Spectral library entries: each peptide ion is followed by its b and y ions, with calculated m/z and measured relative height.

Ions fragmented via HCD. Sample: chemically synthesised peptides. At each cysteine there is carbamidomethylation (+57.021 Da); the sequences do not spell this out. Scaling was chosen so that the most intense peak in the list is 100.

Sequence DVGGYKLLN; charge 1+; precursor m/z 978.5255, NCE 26
329.146	13	b4
487.324	18	y4
492.209	30	b5
620.304	25	b6
733.388	100	b7
764.430	10	y7
846.472	73	b8
863.499	11	y8

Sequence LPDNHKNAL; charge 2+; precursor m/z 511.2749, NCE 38
132.102	30	y1
203.139	24	y2
211.144	7	b2
317.182	9	y3
348.693	10	y6++
406.206	12	y7++
445.277	30	y4
445.728	16	b8++
454.733	100	y8++
582.336	23	y5
696.379	20	y6
811.406	41	y7
908.458	35	y8

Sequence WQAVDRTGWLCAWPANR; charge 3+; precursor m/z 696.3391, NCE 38
175.119	38	y1
229.130	7	y4++
289.162	6	y2
315.145	17	b2
322.169	1	y5++
360.199	9	y3
386.182	6	b3
457.252	100	y4
643.331	31	y5
714.368	31	y6
722.843	1	b12++
744.370	38	y12++
801.883	10	y13++
851.418	16	y14++
864.409	1	b14++
874.399	37	y7
886.936	69	y15++
914.448	4	b8
950.965	16	y16++
987.483	14	y8
1100.527	4	b9
1173.562	3	y9
1230.584	9	y10
1331.631	9	y11
1444.679	3	b12

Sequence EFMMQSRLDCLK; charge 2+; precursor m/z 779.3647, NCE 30
147.113	74	y1
260.197	33	y2
277.118	79	b2
408.159	53	b3
420.228	85	y3
575.789	36	y9++
641.309	100	y10++
648.339	13	y5
714.843	72	y11++
891.472	50	y7
910.391	11	b7
1019.530	61	y8
1023.475	12	b8
1138.502	88	b9
1150.571	72	y9
1281.611	57	y10
1298.533	52	b10
1411.617	56	b11

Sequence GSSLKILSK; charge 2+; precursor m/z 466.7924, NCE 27
145.061	28	b2
147.113	44	y1
232.093	12	b3
234.145	58	y2
294.708	2	y5++
345.177	9	b4
347.229	19	y3
350.224	1	b7++
351.250	11	y6++
394.766	100	y7++
438.282	42	y8++
460.313	25	y4
473.272	5	b5
586.356	15	b6
588.408	30	y5
699.440	17	b7
701.492	17	y6
786.472	12	b8
788.524	21	y7
875.556	1	y8